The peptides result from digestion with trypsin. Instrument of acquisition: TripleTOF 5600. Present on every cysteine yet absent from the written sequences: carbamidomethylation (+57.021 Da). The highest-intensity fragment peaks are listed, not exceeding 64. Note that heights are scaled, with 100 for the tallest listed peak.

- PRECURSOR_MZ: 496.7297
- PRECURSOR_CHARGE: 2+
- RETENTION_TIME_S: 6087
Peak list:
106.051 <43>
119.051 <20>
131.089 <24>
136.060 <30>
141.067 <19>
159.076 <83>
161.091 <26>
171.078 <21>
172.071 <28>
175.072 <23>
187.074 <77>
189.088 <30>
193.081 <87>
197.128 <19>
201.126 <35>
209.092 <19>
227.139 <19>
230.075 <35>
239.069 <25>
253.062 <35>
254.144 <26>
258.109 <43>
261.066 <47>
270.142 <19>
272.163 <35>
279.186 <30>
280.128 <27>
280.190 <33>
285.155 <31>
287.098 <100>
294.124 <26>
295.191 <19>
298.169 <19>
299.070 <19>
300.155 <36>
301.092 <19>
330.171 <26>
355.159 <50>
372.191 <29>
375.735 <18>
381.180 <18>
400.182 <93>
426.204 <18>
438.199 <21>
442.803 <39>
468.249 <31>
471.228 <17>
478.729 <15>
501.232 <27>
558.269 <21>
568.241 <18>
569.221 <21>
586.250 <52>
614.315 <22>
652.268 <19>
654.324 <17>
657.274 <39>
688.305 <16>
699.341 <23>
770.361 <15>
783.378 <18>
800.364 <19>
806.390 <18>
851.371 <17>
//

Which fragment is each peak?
{"y(1) +S": 106.051, "y(2) +S": 193.081, "y(8)": 806.390, "b(2) +DA": 187.074, "b(3) +L": 300.155, "b(5) +GN": 471.228, "b(6) +D": 586.250, "b(7) +I": 699.341, "b(8) +T": 800.364, "y(2)-H2O": 175.072, "b(6)-H2O": 568.241, "b(6)-NH3": 569.221, "a(2)": 159.076, "a(3)": 272.163, "internal-DIT": 330.171, "internal-LGND": 400.182}

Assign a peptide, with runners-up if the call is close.
DALGNDITSS
Est. probability: 99%